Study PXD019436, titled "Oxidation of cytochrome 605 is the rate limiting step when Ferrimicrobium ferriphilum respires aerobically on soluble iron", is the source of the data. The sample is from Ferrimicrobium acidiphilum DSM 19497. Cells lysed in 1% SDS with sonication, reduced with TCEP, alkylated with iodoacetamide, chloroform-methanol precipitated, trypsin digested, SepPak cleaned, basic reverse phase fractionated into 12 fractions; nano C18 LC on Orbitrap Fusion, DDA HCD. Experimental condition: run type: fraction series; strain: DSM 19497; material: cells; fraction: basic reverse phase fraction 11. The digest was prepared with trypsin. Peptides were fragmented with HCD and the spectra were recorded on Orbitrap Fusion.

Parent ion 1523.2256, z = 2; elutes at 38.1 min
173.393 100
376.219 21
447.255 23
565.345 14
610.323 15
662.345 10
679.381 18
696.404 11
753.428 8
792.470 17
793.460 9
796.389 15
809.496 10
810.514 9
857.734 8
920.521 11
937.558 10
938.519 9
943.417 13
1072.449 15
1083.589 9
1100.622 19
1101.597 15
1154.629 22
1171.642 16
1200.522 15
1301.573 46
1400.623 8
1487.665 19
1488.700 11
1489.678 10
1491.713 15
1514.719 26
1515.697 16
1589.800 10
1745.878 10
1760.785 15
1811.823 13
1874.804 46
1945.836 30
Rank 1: GLALNLNLQYANGN[Deamidated]TSVTQEM[Oxidation]DAYASAAK
Assignment confidence: uncertain
Also possible: GLALNLNLQYAN[Deamidated]GNTSVTQEM[Oxidation]DAYASAAK (outside chance)
Same sequence; the site is what is uncertain.
Source protein: Periplasmic oligopeptide-binding protein (oppA, A0A0D8FXN5)
Residues: 460-488
Observed mass: 3044.437 Da
Labelled peaks (top candidate):
376.22  y4
447.26  y5
610.32  y6
796.39  y8
943.42  y9
1072.45  y10
1200.52  y11
1301.57  y12
1400.62  y13
1487.67  y14
1760.79  y17
1874.80  y18
1945.84  y19
696.40  b7
809.50  b8
937.56  b9
1100.62  b10
1171.64  b11
565.35  b6-NH3
679.38  b7-NH3
792.47  b8-NH3
920.52  b9-NH3
1083.59  b10-NH3
1154.63  b11-NH3
1514.72  precursor-NH3++